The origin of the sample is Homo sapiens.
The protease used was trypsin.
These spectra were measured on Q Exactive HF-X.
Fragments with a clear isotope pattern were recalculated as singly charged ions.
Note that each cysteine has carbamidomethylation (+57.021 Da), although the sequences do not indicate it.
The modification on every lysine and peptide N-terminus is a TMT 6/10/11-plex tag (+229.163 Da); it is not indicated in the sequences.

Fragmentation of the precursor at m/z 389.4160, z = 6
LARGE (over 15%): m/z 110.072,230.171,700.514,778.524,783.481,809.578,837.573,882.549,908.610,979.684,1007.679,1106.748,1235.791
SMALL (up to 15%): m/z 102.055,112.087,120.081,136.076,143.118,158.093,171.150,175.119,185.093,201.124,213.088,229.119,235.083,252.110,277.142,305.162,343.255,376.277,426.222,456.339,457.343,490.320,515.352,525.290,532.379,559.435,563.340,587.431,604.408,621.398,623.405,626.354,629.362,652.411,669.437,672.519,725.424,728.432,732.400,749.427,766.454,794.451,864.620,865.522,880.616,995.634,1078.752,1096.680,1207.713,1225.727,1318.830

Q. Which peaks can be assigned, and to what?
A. 376.277 = y1 +K, 532.379 = y2 +R, 669.437 = y3 +H, 783.481 = y4 +N, 882.549 = y5 +V, 995.634 = y6 +L, 1096.680 = y7 +T, 1225.727 = y8 +E, 587.431 = b1 +K, 700.514 = b2 +L, 837.573 = b3 +H, 908.610 = b4 +A, 1007.679 = b5 +V, 1106.748 = b6 +V, 1235.791 = b7 +E, 515.352 = y2-17, 652.411 = y3-17, 766.454 = y4-17, 865.522 = y5-17, 1207.713 = y8-18, 1318.830 = b8-18, 559.435 = a1, 672.519 = a2, 809.578 = a3, 880.616 = a4, 979.684 = a5, 1078.752 = a6, 201.124 = int. VE-28, 229.119 = int. VE, 252.110 = int. NH, 102.055 = imm E, 110.072 = imm H, 112.087 = imm R-17, 230.171 = whole tag

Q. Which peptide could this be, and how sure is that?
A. KLHAVVETLVNHRK
Estimated confidence: 99%

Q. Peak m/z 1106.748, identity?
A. m/z 1106.748 is b6: the first 6 residues (KLHAVV), charge 1+.

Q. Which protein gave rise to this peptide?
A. Sorting nexin-1 (SNX1, Q13596), residues 325 to 338.